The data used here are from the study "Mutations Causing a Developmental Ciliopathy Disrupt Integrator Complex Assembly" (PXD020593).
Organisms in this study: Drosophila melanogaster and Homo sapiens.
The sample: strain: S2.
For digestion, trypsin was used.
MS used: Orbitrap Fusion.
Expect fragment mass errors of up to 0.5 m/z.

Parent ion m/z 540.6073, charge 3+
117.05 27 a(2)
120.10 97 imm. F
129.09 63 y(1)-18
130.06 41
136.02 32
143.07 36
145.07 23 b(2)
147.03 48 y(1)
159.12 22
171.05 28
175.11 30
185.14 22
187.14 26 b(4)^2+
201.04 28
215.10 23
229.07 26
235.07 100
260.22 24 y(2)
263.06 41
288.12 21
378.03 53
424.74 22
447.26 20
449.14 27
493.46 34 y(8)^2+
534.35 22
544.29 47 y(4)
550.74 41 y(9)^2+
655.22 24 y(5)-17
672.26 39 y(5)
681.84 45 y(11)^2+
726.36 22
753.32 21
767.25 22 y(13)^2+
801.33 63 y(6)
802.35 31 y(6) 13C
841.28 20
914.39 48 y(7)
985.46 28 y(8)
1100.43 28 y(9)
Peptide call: SGIDFDALEQHFIK (secure)
Monoisotopic mass: 1618.7991 Da; Error: +0.6 ppm; Matched intensity: 54%; Bonds covered: 12 of 13; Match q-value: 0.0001; Precursor neutral mass: 1618.800 Da; Order not fixed by the main ion series: H11-F12